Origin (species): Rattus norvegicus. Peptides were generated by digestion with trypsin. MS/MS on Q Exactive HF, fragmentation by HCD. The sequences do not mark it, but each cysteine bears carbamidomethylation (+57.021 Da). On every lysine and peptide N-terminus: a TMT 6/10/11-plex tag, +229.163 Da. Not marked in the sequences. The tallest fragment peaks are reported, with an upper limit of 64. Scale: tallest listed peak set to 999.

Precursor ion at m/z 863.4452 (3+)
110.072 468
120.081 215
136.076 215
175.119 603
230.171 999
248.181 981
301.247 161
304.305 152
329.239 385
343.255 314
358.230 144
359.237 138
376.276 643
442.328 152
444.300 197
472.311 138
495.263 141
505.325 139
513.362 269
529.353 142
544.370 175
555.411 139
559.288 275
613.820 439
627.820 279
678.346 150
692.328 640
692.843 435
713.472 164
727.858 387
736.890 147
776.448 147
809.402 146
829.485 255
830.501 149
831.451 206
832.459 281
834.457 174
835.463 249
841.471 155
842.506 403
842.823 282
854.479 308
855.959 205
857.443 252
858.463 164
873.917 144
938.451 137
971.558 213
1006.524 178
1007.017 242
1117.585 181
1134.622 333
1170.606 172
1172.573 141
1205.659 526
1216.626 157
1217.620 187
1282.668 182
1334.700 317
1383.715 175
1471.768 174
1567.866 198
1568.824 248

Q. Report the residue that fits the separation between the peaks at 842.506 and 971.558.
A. For a gap of 129.052, the match is glutamate (E), with residue mass 129.043.

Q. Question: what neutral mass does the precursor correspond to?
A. By the relation M = (m/z − 1.00728) × 3, M is 2587.314 Da.

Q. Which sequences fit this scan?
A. VVTYHCQHEAYEEALAVLAR
Posterior probability: 0.99

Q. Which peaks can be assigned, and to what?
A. 110.072 is imm H | 136.076 is imm Y | 175.119 is y1 | 230.171 is tag ion | 301.247 is a1 | 329.239 is b1 | 359.237 is y3 | 495.263 is b6^2 | 529.353 is b3 | 559.288 is b7^2 | 627.820 is b8^2 | 692.328 is b9^2 | 713.472 is y7 | 727.858 is b10^2 | 809.402 is b11^2 | 829.485 is b5 | 842.506 is y8 | 857.443 is precursor-18^3 | 873.917 is b12^2 | 938.451 is b13^2 | 971.558 is y9 | 1117.585 is b7 | 1134.622 is y10 | 1205.659 is y11 | 1334.700 is y12 | 1471.768 is y13